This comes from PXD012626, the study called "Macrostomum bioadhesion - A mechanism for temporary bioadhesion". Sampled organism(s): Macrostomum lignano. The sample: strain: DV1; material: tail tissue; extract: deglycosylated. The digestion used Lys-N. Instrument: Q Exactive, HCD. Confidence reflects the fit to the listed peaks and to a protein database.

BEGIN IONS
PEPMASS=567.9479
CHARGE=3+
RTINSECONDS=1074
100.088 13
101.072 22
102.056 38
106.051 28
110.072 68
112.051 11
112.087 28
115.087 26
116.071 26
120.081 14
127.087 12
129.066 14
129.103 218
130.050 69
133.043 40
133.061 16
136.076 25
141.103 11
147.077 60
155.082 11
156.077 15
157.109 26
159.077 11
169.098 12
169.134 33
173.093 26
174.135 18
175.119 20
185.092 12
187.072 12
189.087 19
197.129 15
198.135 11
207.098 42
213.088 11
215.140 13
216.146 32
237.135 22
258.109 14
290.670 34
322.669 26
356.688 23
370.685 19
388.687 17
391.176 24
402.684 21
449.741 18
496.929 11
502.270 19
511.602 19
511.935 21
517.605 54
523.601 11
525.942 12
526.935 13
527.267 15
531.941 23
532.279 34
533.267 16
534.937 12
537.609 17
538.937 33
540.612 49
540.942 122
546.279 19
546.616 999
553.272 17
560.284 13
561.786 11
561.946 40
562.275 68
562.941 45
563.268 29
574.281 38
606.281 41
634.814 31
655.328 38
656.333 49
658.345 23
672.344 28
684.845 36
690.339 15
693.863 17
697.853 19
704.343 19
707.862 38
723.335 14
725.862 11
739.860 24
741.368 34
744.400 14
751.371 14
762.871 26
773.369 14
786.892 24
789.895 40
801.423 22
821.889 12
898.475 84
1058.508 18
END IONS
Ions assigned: 106.051 y1; 207.098 y2; 744.400 y8; 801.423 y9; 898.475 y10; 449.741 y10(2+); 1058.508 y11; 656.333 y13(2+); 773.369 y15(2+); 391.176 b3; 322.669 b5(2+); 402.684 b6(2+); 189.087 y2-H2O; 741.368 y15-CH4SO(2+); 606.281 b11-NH3(2+); 704.343 b13-NH3(2+); 739.860 b14-NH3(2+); 789.895 b15-H2O(2+); 216.146 a2; 546.616 precursor-CH4SO(3+); 561.946 precursor-H2O(3+); 562.275 precursor-NH3(3+); 112.087 immonium R-NH3; 133.043 immonium C(cam)
Top hit: RSM(ox)PRC(cam)PGGGRPVATS
Confidence: very high
Mods: oxidation on M3 and carbamidomethylation on C6
Elemental formula: C67H116N26O22S2
Calculated mass: 1700.8199 Da
Error: +1.2 ppm
Backbone bonds with an ion: 8 of 15
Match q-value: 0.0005
Measured neutral mass: 1700.822 Da